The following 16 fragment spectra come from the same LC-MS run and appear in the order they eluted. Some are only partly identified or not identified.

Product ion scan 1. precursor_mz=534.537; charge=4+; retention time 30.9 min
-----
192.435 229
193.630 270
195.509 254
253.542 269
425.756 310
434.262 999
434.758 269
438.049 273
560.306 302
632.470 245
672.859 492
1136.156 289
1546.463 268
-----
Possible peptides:
1. VAHEKPQPQHDKRPPGGGAK picked at isotope +1 - low
Peak annotations: 425.756 y9-NH3++, 434.262 y9++, 560.306 y11++, 672.859 y13++

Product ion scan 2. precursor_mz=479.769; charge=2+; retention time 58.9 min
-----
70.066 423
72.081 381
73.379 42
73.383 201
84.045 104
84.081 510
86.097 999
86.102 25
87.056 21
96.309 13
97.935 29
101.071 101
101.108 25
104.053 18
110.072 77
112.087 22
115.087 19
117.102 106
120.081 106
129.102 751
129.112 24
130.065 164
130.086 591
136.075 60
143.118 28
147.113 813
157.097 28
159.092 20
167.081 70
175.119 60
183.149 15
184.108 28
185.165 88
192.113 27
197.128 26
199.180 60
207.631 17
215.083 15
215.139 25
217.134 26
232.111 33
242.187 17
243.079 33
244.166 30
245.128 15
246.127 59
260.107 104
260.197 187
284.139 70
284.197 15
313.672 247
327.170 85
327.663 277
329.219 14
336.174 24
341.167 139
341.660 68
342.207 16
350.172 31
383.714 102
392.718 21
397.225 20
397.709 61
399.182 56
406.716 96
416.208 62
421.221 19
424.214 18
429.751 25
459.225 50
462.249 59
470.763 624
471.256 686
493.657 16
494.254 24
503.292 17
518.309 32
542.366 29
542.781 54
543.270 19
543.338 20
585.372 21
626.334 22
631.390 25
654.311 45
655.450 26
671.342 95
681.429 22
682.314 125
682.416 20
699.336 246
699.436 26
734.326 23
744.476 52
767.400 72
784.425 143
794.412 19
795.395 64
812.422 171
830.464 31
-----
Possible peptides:
1. QMRPWLK - fairly high
Peak annotations: 70.066 imm(P), 84.045 imm(Q-NH3), 84.081 imm(K-NH3), 86.097 imm(L/I), 101.071 a1+, 101.108 imm(K), 104.053 imm(M), 112.087 imm(R-NH3), 129.102 y1-H2O+, 129.112 imm(R), 130.086 y1-NH3+, 147.113 y1+, 159.092 imm(W), 232.111 a2+, 242.187 y2-H2O+, 243.079 b2-NH3+, 260.107 b2+, 260.197 y2+, 284.139 int PW, 341.167 b5-H2O++, 341.660 b5-NH3++, 350.172 b5++, 397.225 int PWL, 397.709 b6-H2O++, 399.182 b3-NH3+, 406.716 b6++, 416.208 b3+, 470.763 p-H2O++, 471.256 p-NH3++, 671.342 a5+, 682.314 b5-NH3+, 699.336 b5+, 699.436 y5+, 784.425 a6+, 794.412 b6-H2O+, 795.395 b6-NH3+, 812.422 b6+, 830.464 y6+

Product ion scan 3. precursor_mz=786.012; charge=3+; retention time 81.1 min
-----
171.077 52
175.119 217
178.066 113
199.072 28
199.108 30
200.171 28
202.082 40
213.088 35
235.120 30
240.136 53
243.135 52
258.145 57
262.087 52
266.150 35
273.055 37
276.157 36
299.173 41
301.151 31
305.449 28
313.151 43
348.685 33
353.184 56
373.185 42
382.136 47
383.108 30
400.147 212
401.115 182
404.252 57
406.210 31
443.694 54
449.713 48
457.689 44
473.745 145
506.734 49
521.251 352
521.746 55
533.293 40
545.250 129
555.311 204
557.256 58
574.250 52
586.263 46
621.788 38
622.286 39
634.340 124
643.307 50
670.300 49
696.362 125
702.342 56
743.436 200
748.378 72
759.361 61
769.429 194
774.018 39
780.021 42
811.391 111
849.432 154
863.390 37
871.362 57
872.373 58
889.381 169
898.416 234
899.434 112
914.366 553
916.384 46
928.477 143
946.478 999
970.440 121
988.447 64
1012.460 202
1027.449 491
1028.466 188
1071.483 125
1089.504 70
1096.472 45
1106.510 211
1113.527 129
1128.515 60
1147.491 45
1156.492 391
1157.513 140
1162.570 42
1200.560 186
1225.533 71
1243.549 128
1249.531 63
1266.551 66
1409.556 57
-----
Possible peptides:
1. C(+39.99)EQIRDELESTNSDYEKEK - medium
Peak annotations: 258.145 y2-H2O+, 273.055 b2+, 276.157 y2+, 348.685 y5++, 383.108 b3-H2O+, 401.115 b3+, 404.252 y3+, 449.713 y7++, 457.689 b7++, 506.734 y8++, 533.293 y4+, 557.256 y9++, 670.300 b5+, 696.362 y5+, 780.021 p-H2O+++, 811.391 y6+, 898.416 y7+, 914.366 b7+, 1012.460 y8+, 1027.449 b8+, 1096.472 y9-NH3+, 1113.527 y9+, 1156.492 b9+, 1200.560 y10+, 1225.533 b10-H2O+, 1243.549 b10+

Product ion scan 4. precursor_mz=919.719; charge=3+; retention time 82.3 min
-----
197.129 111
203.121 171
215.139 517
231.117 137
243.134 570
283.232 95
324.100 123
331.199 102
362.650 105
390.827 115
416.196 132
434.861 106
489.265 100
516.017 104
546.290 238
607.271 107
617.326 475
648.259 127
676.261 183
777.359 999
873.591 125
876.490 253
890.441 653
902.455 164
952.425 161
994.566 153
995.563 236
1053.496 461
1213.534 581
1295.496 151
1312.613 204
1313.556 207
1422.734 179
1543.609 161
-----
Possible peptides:
1. LEAEGDEHC(+57.02)ANSMVC(+57.02)YIC(+57.02)AGNVEK picked at isotope +1 - fairly high
Peak annotations: 203.121 int MV-CO, 215.139 a2+, 231.117 int MV, 243.134 b2+, 324.100 int C(+57.02)Y, 489.265 y4+, 546.290 y5+, 607.271 y10++, 617.326 y6+, 648.259 b12-H2O++, 777.359 y7+, 890.441 y8+, 1053.496 y9+, 1213.534 y10+, 1295.496 b12-H2O+, 1312.613 y11+, 1543.609 b14+

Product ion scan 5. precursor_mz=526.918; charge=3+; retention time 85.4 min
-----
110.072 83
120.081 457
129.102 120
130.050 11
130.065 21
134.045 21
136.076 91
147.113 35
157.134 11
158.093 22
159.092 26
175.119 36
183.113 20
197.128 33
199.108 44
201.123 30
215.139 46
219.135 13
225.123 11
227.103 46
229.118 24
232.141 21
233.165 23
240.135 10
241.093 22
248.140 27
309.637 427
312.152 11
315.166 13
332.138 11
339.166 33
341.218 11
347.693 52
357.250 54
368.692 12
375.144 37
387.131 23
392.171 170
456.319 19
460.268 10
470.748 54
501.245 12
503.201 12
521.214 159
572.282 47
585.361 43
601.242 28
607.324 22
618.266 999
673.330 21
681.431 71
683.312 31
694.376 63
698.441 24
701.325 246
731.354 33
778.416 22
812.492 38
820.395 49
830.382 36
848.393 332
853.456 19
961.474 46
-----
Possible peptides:
1. KGEWAEFLPEC(+57.02)GR - high
Peak annotations: 120.081 imm(F), 158.093 y1-NH3+, 159.092 imm(W), 175.119 y1+, 199.108 int PE-CO, 227.103 int PE, 232.141 y2+, 309.637 y5++, 315.166 b3+, 375.144 y3-NH3+, 387.131 int PEC(+57.02), 392.171 y3+, 501.245 b4+, 503.201 y4-H2O+, 521.214 y4+, 572.282 b5+, 601.242 y5-NH3+, 618.266 y5+, 673.330 a6+, 683.312 b6-H2O+, 701.325 b6+, 731.354 y6+, 820.395 a7+, 830.382 b7-H2O+, 848.393 b7+, 961.474 b8+

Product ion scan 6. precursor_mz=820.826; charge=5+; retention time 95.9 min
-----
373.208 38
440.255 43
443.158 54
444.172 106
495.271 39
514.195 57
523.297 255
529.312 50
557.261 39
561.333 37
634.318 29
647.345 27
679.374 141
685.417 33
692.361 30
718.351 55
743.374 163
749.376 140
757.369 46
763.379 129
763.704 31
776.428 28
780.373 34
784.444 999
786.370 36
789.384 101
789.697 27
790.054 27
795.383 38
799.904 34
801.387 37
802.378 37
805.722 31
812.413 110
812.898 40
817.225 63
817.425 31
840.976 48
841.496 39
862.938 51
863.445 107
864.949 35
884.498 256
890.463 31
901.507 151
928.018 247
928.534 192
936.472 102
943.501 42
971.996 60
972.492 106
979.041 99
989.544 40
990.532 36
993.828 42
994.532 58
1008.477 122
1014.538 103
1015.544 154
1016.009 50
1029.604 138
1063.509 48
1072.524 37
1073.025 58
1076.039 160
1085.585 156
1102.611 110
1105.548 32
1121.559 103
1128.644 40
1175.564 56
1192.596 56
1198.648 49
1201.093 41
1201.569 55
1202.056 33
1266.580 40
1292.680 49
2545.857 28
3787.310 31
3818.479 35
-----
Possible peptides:
1. VIKEVEQYIPEHC(+57.02)VFASN(+0.98)TSSLPITQIAEASKRPEK - medium
2. VIKEVEQYIPEHC(+57.02)VFASNTSSLPITQIAEASKRPEK picked at isotope +1 - very low
Peak annotations, taking the likeliest candidate: 373.208 y3+, 495.271 b8++, 523.297 y14+++, 529.312 y4+, 679.374 y12++, 749.376 b19+++, 784.444 y14++, 817.225 p-H2O^5, 817.425 p-NH3^5, 840.976 y15++, 862.938 b14++, 884.498 y16++, 928.018 y17++, 936.472 b15++, 971.996 b16++, 972.492 b8-NH3+, 989.544 b8+, 1015.544 y9+, 1073.025 b18++, 1085.585 b9-NH3+, 1102.611 b9+, 1128.644 y10+, 1201.569 b21-H2O++, 1202.056 b21-NH3++

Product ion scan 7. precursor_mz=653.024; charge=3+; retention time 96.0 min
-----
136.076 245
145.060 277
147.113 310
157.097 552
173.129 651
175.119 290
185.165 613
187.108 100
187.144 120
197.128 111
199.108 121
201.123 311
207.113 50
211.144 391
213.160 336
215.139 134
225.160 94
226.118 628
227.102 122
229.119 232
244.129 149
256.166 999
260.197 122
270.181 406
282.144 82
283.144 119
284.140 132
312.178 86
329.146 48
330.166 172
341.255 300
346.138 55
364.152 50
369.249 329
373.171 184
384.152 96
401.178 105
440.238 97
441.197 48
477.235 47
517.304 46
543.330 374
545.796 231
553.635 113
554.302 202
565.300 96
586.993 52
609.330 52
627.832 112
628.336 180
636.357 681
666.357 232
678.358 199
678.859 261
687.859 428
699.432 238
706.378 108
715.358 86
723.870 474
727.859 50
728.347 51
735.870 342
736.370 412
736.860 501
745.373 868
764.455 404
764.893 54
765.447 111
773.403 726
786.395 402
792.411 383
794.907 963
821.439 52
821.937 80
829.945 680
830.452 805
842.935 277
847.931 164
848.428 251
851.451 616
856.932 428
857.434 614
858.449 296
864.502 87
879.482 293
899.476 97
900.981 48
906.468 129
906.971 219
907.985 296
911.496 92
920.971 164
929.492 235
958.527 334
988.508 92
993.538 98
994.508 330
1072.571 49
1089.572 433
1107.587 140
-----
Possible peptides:
1. VGVLVDNK(+43.01)MQMRPWLK - medium
Peak annotations: 147.113 y1+, 157.097 b2+, 256.166 b3+, 260.197 y2+, 270.181 int GVL, 329.146 int VDN, 341.255 a4+, 369.249 b4+, 401.178 int DNK(+43.01), 440.238 int RPW, 543.330 y4+, 687.859 y10++, 699.432 y5+, 736.370 y11-H2O++, 736.860 y11-NH3++, 745.373 y11++, 786.395 y12-NH3++, 794.907 y12++, 842.935 y13-NH3++, 851.451 y13++, 900.981 y14++, 920.971 y15-NH3++, 929.492 y15++, 958.527 y7+, 1089.572 y8+

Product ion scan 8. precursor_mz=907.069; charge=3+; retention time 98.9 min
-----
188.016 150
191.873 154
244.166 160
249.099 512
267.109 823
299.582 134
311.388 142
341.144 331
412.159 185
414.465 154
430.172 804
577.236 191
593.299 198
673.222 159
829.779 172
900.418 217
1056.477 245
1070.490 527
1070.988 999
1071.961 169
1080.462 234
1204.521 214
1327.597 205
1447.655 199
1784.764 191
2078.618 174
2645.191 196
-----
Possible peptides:
1. EHYFPQDPDFITDEM(+15.99)KDAPSYR picked at isotope +2 - low
Peak annotations: 249.099 b2-H2O+, 267.109 b2+, 341.144 int PQD, 412.159 b3-H2O+, 430.172 b3+, 577.236 b4+, 593.299 y5+, 1070.988 y18++

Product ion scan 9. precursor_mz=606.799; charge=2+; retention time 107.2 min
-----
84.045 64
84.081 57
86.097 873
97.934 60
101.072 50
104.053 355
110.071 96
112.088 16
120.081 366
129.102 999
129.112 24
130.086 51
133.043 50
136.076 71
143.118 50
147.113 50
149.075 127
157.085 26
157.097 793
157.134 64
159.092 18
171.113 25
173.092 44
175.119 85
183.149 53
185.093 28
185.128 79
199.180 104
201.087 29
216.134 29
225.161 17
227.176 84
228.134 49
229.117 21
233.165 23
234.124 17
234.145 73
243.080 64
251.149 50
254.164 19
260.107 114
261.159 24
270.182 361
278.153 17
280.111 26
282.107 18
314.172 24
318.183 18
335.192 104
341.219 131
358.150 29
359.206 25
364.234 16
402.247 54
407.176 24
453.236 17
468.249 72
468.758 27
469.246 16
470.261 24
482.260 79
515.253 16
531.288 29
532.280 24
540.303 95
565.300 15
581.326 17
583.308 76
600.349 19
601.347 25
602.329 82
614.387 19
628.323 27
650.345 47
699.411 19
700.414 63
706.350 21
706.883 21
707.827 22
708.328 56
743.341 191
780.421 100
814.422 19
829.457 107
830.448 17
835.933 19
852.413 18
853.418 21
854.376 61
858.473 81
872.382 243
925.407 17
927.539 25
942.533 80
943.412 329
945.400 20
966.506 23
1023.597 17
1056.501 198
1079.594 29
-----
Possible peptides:
1. (+43.01)-ILAEC(+57.02)TFTSK - fairly high
Peak annotations: 84.045 imm(E-H2O), 84.081 imm(K-NH3), 86.097 imm(L/I), 120.081 imm(F), 129.102 a1+, 130.086 y1-NH3+, 133.043 imm(C(cam)), 147.113 y1+, 157.097 b1+, 157.134 int LA-CO, 173.092 int AE-CO, 185.128 int LA, 201.087 int AE, 216.134 y2-H2O+, 234.145 y2+, 270.182 b2+, 314.172 int LAE, 335.192 y3+, 341.219 b3+, 470.261 b4+, 482.260 y4+, 565.300 y5-H2O+, 583.308 y5+, 743.341 y6+, 854.376 y7-H2O+, 872.382 y7+, 925.407 y8-H2O+, 943.412 y8+, 1056.501 y9+

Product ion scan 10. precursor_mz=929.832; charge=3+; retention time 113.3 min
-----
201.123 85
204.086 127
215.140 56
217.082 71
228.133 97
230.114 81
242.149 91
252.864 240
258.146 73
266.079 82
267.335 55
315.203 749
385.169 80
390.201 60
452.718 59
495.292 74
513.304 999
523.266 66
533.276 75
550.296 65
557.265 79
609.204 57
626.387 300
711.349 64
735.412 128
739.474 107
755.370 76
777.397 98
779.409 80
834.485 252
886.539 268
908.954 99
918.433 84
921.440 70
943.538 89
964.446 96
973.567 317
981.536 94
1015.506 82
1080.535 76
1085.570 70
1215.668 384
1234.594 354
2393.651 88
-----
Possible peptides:
1. LVHSIGQVFSSSESLNQSFLLPTPAK picked at isotope +1 - fairly high
Peak annotations: 201.123 y2-NH3+, 217.082 int SE, 228.133 int QV, 258.146 int SIG, 315.203 y3+, 495.292 y5-H2O+, 513.304 y5+, 626.387 y6+, 735.412 b7+, 739.474 y7+, 777.397 b15-H2O++, 834.485 b8+, 886.539 y8+, 973.567 y9+, 981.536 b9+, 1015.506 b19-H2O++, 1215.668 y11+

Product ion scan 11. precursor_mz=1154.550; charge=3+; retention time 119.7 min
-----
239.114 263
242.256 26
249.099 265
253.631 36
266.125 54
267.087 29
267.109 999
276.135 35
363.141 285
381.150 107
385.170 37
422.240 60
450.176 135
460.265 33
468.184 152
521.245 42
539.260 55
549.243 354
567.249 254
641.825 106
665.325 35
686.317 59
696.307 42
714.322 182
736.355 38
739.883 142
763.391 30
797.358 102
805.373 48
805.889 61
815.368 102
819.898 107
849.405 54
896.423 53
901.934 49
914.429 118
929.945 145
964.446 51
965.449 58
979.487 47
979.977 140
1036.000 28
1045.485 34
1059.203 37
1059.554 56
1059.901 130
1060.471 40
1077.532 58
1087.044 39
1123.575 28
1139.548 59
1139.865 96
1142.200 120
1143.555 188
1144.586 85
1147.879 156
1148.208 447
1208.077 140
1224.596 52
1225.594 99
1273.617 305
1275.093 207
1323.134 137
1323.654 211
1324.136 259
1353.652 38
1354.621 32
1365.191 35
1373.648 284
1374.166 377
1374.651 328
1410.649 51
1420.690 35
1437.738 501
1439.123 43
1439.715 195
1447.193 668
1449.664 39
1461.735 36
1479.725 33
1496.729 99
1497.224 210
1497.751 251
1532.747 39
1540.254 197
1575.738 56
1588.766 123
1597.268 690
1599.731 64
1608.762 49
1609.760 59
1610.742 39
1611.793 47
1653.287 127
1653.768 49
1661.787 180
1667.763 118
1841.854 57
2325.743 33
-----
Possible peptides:
1. HENSVFTVMENTLVGYC(+57.02)PVTYTTLNERER picked at isotope +2 - high
Peak annotations: 239.114 a2+, 249.099 b2-H2O+, 267.109 b2+, 363.141 b3-H2O+, 381.150 b3+, 450.176 b4-H2O+, 460.265 y3+, 468.184 b4+, 539.260 a5+, 549.243 b5-H2O+, 567.249 b5+, 641.825 y10++, 686.317 y5-NH3+, 696.307 b6-H2O+, 714.322 b6+, 739.883 y12++, 797.358 b7-H2O+, 815.368 b7+, 819.898 y13++, 896.423 b8-H2O+, 914.429 b8+, 929.945 y15++, 979.487 y16++, 1036.000 y17++, 1045.485 b9+, 1077.532 y18-H2O++, 1143.555 y19++, 1147.879 p-H2O+++, 1148.208 p-NH3+++, 1208.077 y20++, 1273.617 y21++, 1323.134 y22++, 1373.648 y23++, 1447.193 y24++, 1461.735 y12-NH3+, 1496.729 y25++, 1497.224 y25++ isotope, 1540.254 y26++, 1588.766 y27-NH3++, 1597.268 y27++, 1653.287 y28-NH3++, 1661.787 y28++, 1841.854 y15-NH3+

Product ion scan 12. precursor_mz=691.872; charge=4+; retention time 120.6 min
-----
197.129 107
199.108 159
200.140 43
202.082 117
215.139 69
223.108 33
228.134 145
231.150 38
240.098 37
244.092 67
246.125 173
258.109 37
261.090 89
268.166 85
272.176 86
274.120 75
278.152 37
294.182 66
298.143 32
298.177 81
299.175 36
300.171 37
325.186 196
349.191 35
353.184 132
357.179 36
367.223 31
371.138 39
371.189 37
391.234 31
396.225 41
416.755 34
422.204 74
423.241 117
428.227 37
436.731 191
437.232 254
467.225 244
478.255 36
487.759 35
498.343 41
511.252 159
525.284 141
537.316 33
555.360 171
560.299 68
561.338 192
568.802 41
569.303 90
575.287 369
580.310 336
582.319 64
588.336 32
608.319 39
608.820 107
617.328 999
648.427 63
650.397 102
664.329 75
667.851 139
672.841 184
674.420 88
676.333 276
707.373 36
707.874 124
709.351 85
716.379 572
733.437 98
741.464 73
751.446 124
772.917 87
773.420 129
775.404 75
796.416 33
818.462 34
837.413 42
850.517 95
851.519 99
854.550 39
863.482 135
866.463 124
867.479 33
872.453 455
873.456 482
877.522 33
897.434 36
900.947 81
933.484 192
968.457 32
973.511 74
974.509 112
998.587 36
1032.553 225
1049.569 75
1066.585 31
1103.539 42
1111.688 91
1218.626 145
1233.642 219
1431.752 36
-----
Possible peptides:
1. KFFPGIQDVWLPTPSWGNHGPILR picked at isotope +2 - high
Peak annotations: 268.166 int PGI, 357.179 int IQD, 396.225 int PGIQ, 423.241 b3+, 498.343 y4+, 511.252 int PGIQD, 525.284 y9++, 555.360 y5+, 560.299 y10-NH3++, 568.802 y10++, 569.303 y10++ isotope, 608.319 y11-H2O++, 608.820 y11-NH3++, 617.328 y11++, 667.851 y12++, 707.373 y13-H2O++, 707.874 y13-NH3++, 716.379 y13++, 772.917 y14++, 773.420 y14++ isotope, 818.462 b7+, 863.482 y8+, 933.484 b8+, 1032.553 b9+, 1049.569 y9+, 1218.626 b10+, 1233.642 y11+, 1431.752 y13+

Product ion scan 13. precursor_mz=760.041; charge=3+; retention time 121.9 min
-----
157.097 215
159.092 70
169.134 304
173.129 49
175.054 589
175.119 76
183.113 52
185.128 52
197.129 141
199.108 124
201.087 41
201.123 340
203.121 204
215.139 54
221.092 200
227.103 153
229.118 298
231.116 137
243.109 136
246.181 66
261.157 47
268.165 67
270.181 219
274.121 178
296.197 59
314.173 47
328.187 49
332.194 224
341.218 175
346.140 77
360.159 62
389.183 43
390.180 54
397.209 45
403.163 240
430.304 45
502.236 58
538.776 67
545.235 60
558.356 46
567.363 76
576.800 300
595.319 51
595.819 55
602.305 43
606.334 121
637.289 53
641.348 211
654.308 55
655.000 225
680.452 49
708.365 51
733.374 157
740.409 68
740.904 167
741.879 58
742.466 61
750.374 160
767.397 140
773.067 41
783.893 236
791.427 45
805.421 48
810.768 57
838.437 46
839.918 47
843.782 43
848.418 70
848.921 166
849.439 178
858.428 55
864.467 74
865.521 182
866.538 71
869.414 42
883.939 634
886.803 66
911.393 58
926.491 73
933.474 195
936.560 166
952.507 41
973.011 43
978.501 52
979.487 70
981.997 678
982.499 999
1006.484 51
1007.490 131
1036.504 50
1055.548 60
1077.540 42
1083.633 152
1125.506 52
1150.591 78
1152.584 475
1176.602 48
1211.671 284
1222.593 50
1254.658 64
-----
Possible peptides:
1. YGVNQFSDLTPEEFKDFLK picked at isotope +1 - medium
Peak annotations: 221.092 b2+, 545.235 b5-NH3+, 576.800 y9++, 849.439 y14-H2O++, 858.428 y14++, 869.414 b15-H2O++, 911.393 b8+, 926.491 y7+, 979.487 y16++, 1055.548 y8+, 1125.506 b10+, 1152.584 y9+, 1222.593 b11+

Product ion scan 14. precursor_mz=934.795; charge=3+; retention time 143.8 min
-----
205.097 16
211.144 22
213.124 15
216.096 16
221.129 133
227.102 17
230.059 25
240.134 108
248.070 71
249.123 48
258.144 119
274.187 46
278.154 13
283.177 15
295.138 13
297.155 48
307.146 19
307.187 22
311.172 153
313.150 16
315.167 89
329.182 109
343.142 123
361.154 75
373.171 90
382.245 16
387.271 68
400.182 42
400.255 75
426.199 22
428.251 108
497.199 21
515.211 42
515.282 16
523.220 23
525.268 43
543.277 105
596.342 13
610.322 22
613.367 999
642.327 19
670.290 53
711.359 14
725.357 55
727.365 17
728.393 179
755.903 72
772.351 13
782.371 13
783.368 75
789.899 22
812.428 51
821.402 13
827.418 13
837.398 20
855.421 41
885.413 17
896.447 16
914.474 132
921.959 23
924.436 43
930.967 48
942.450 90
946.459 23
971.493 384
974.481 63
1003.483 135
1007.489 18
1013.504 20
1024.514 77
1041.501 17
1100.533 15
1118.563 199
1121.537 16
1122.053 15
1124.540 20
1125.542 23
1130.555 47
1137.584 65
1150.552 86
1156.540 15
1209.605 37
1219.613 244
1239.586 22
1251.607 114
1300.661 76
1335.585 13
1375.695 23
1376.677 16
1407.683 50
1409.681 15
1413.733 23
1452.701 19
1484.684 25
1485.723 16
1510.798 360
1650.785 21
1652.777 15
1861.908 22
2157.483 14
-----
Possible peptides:
1. GISAVDPSQSPLGW(+31.99)GVTFGWDPELVR - fairly high
Peak annotations: 205.097 int FG, 211.144 int PL, 216.096 int SQ, 221.129 int TF-CO, 227.102 int PE, 240.134 b3-H2O+, 249.123 int TF, 258.144 b3+, 274.187 y2+, 295.138 int PSQ-H2O, 307.187 y5++, 311.172 b4-H2O+, 313.150 int PSQ, 329.182 b4+, 373.171 int SAVD, 387.271 y3+, 400.182 int PSQS, 400.255 a5+, 428.251 b5+, 515.282 a6+, 525.268 b6-H2O+, 543.277 b6+, 596.342 y5-NH3+, 610.322 int PSQSPL, 613.367 y5+, 642.327 int PLGW(+31.99)GV, 711.359 y6-NH3+, 727.365 b8+, 728.393 y6+, 855.421 b9+, 914.474 y7+, 921.959 y16-H2O++, 924.436 b10-H2O+, 930.967 y16++, 942.450 b10+, 971.493 y8+, 974.481 y17++, 1118.563 y9+, 1121.537 y20-H2O++, 1122.053 y20-NH3++, 1130.555 y20++, 1209.605 b13+, 1219.613 y10+, 1300.661 y11-H2O+, 1375.695 y12+, 1409.681 b14-H2O+, 1650.785 y14+

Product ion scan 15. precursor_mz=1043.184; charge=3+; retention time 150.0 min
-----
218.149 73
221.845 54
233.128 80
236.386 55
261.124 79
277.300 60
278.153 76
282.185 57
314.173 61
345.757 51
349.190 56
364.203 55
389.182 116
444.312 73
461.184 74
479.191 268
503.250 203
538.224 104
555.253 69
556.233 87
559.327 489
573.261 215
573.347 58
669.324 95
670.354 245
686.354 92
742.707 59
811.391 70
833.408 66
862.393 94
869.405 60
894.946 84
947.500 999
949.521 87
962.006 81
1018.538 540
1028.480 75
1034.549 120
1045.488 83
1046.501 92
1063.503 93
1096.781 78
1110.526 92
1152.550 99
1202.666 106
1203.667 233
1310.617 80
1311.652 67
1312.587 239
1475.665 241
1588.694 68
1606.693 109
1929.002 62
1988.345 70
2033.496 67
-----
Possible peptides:
1. SGNNTVIFTEPDFPYLEALAPYQPLAMK picked at isotope +1 - fairly high
Peak annotations: 261.124 y2-NH3+, 278.153 y2+, 314.173 int LEA, 349.190 y3+, 389.182 int PYQ, 503.250 int PYLE, 555.253 b6-H2O+, 556.233 b6-NH3+, 559.327 y5+, 573.261 b6+, 669.324 b7-NH3+, 670.354 y6-NH3+, 833.408 b8+, 947.500 y8+, 1018.538 y9+, 1045.488 b10-H2O+, 1046.501 b10-H2O+ isotope, 1063.503 b10+, 1202.666 y11+, 1203.667 y11+ isotope

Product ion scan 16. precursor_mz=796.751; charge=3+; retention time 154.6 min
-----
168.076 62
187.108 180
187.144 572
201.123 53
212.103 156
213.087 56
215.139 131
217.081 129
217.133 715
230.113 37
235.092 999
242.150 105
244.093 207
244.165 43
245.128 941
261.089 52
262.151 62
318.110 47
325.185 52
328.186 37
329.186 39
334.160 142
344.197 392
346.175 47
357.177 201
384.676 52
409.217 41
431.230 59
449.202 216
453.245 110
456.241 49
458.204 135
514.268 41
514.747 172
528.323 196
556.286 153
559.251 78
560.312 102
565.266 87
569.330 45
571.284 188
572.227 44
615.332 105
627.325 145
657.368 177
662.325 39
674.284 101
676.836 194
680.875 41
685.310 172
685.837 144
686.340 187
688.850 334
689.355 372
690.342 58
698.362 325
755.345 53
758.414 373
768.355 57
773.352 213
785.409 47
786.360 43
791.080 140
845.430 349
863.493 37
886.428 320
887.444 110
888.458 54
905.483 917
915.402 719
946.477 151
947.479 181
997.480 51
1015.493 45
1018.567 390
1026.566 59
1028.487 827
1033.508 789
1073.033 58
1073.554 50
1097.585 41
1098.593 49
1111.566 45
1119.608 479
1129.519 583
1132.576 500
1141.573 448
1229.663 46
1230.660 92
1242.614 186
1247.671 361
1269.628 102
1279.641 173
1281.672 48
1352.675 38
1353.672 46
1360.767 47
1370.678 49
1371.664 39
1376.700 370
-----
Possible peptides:
1. QGPC(+57.02)FLT(-18.01)ELIQTIFTEQRPK - medium
2. QGPC(+57.02)FLTE(-18.01)LIQTIFTEQRPK - very low
Peak annotations, taking the likeliest candidate: 168.076 b2-H2O+, 244.165 y2+, 329.186 y5++, 344.197 int FLT(-18.01), 453.245 y7++, 528.323 y4+, 560.312 y9++, 572.227 b5-H2O+, 615.332 y10-H2O++, 657.368 y5+, 685.310 b6-H2O+, 758.414 y6+, 768.355 b7-H2O+, 786.360 b7+, 791.080 p-NH3+++, 888.458 y7-NH3+, 905.483 y7+, 915.402 b8+, 1018.567 y8+, 1028.487 b9+, 1073.033 b18++, 1119.608 y9+, 1141.573 b10+, 1229.663 y10-H2O+, 1247.671 y10+, 1269.628 b11+, 1352.675 b12-H2O+, 1353.672 b12-H2O+ isotope, 1360.767 y11+, 1370.678 b12+

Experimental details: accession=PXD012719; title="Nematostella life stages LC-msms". Organism of origin: Nematostella vectensis. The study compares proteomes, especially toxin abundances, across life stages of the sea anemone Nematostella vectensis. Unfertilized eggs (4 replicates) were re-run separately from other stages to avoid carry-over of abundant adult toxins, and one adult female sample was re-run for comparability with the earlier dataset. The sample was digested using trypsin. Precursors were fragmented using HCD; instrument: Q Exactive.